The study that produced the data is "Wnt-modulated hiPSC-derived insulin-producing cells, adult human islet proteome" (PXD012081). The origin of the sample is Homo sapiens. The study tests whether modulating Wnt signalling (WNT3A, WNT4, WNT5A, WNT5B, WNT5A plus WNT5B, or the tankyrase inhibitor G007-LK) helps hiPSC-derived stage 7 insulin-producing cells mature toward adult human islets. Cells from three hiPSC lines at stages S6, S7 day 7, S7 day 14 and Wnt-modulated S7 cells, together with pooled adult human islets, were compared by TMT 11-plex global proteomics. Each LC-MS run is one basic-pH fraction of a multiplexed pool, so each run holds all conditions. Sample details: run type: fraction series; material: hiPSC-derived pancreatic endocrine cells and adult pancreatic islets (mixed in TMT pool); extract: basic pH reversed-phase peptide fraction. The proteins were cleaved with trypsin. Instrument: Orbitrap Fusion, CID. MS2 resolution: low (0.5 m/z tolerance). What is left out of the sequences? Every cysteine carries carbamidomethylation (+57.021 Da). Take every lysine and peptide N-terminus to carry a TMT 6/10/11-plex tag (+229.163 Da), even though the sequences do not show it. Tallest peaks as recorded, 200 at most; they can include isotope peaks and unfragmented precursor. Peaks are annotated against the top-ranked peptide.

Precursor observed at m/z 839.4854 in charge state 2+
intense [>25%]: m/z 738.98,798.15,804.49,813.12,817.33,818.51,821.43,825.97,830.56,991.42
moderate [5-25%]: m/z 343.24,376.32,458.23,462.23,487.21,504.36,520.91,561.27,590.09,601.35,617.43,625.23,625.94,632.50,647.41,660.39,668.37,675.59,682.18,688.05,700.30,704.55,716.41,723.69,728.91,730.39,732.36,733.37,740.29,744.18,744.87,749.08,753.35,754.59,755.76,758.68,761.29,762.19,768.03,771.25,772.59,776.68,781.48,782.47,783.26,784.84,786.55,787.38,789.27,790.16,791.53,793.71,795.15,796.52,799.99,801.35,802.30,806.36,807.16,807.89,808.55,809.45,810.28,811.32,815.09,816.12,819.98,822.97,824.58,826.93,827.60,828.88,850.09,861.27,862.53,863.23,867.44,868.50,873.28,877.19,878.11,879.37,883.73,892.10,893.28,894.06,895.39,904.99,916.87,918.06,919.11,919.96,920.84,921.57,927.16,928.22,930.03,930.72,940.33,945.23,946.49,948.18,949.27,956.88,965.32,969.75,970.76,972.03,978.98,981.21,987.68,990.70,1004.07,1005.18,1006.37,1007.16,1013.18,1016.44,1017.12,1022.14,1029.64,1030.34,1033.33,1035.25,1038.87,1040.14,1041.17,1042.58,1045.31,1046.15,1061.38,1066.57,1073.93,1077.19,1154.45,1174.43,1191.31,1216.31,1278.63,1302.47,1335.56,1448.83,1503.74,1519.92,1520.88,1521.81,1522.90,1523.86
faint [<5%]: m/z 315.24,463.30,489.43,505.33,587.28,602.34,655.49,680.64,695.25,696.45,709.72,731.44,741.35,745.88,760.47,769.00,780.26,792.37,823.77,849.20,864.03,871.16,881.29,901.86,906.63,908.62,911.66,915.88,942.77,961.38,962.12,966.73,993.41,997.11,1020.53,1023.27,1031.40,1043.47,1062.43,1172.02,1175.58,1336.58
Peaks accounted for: 617.43 -> y(3) +LQK | 730.39 -> y(4) +L | 817.33 -> y(5) +S | 946.49 -> y(6) +E | 1278.63 -> y(9) +SNM | 1335.56 -> y(10) +G | 487.21 -> b(3) +IGS | 601.35 -> b(4) +N | 732.36 -> b(5) +M | 861.27 -> b(6) +E | 1061.38 -> b(8) +SL | 1174.43 -> b(9) +L | 1302.47 -> b(10) +Q | 830.56 -> p-H2O^2+ | 602.34 -> b(4) M+1 | 731.44 -> y(4) M+1 | 733.37 -> b(5) M+1 | 1062.43 -> b(8) M+1 | 1175.58 -> b(9) M+1 | 1336.58 -> y(10) M+1
Putative peptide: IGSNMESLLQK, probability 99%
Mods: only the fixed ones; Molecular formula: C67[13C]8H130N16[15N]2O22S; Cleavages seen: 10 of 10; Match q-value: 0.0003; Species: Homo sapiens; Neutral mass: 1676.956 Da; Order taken from the database: none